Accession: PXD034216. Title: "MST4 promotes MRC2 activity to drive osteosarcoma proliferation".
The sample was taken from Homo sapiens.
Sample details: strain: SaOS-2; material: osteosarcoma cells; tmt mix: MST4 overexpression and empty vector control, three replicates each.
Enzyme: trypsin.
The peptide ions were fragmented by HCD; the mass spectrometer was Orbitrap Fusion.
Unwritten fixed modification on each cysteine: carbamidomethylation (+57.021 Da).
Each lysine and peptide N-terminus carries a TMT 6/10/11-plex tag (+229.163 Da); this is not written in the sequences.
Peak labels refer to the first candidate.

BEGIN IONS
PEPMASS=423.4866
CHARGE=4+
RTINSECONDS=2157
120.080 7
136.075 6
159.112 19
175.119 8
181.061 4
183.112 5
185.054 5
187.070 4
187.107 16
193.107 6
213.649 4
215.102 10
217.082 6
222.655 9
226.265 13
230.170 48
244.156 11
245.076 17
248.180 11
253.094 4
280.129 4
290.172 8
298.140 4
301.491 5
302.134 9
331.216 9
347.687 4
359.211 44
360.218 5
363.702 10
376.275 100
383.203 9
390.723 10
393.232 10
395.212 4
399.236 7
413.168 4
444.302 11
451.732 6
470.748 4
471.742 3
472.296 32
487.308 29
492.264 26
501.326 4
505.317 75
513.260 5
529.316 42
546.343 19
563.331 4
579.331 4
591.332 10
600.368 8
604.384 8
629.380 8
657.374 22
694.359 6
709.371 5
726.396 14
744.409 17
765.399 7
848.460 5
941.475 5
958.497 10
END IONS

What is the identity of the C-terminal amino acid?
Lysine, K.

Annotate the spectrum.
* 376.28 = y1+ +K
* 505.32 = y2+ +E
* 604.38 = y3+ +V
* 848.46 = y5+ +DE
* 359.21 = b1+ +E
* 472.30 = b2+ +I
* 529.32 = b3+ +G
* 657.37 = b4+ +Q
* 744.41 = b5+ +S
* 958.50 = b7+ +VD
* 487.31 = y2-H2O+
* 244.16 = y2-H2O++
* 726.40 = b5-H2O+
* 941.48 = b7-NH3+
* 331.22 = a1+
* 444.30 = a2+
* 501.33 = a3+
* 629.38 = a4+
* 159.11 = SV-CO internal
* 187.11 = SV internal
* 215.10 = VD internal
* 217.08 = DE-CO internal
* 245.08 = DE internal
* 302.13 = SVD internal
* 230.17 = intact tag

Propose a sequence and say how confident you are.
EIGQSVDEVEK [99%]

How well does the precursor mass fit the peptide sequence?
Using the theoretical m/z of 423.4870, one obtains an error of -1.1 ppm.